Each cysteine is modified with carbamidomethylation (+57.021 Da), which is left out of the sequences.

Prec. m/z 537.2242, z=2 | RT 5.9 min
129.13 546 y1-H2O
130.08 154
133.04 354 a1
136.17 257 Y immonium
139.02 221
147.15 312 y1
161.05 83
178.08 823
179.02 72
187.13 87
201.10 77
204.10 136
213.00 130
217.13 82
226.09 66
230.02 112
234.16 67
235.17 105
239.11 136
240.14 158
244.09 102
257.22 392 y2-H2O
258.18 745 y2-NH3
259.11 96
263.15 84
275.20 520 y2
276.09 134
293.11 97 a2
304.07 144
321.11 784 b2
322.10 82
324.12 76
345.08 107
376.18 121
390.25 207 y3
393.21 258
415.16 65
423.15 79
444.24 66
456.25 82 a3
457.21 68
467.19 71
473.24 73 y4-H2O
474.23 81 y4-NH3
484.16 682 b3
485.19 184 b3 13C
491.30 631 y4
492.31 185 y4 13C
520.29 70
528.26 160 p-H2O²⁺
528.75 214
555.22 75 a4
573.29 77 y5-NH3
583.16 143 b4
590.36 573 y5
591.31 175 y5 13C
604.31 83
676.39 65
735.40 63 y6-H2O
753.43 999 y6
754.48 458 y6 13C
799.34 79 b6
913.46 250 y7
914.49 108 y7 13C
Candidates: {"CCYVTDQK": "confident"}
Modifications: only the fixed ones; Theoretical neutral mass: 1072.4318 Da; Precursor error: +1.9 ppm; Bonds covered: 7 of 7; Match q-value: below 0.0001; Protein match: Abortive phage infection protein C-terminal domain-containing protein (Nmar_1444, A9A3S8); Protein positions: 152-159; Protein's organism: Nitrosopumilus maritimus

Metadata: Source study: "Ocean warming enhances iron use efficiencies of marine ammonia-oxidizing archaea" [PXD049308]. Sample origin: Nitrosopumilus maritimus SCM1. Peptides were generated by digestion with trypsin. The instrument in this experiment was Orbitrap Fusion. Fragments were measured at unit resolution, so match them within 0.5 m/z.